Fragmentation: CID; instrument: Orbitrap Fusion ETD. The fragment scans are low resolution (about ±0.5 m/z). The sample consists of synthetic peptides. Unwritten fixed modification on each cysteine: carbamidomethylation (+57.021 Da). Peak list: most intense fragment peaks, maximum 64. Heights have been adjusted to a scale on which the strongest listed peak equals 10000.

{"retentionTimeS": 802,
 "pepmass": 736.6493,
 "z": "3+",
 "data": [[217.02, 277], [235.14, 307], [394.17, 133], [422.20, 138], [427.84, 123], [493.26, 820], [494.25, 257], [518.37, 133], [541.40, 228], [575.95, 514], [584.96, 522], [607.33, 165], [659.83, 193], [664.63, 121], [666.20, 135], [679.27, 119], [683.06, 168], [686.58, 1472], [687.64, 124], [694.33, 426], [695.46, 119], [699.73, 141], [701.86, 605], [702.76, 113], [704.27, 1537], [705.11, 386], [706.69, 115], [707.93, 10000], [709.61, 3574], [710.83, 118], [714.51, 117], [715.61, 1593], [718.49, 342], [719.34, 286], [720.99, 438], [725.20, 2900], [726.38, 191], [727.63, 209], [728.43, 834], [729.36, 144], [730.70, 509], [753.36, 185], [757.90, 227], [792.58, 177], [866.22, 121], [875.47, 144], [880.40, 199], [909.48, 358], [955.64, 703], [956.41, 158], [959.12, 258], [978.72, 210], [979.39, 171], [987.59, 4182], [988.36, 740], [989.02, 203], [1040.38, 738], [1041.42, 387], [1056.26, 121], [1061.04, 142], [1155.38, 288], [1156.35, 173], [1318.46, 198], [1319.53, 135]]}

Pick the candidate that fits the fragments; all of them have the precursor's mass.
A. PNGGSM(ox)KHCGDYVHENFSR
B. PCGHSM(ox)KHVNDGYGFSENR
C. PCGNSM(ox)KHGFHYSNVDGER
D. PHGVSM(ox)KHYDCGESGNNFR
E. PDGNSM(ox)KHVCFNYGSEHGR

The peptide is PHGVSM(ox)KHYDCGESGNNFR (D). Compare the matched b and y ions: 2 for A, 3 for B, 3 for C, 19 for D and 4 for E.

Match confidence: near certain
Ion assignments: y17(2+) (987.59) | a7 (725.20) | y18(3+) (704.27) | y12(2+) (728.43) | y9 (1040.38) | b10(2+) (584.96) | b10-H2O(2+) (575.95) | parent-H2O(3+) (730.70) | y6 (694.33) | y9 iso1 (1041.42) | y15(2+) (909.48) | b2 (235.14) | y10 (1155.38) | b2-H2O (217.02) | y16(2+) (959.12) | b13(2+) (757.90) | y10 iso1 (1156.35) | y6 iso1 (695.46)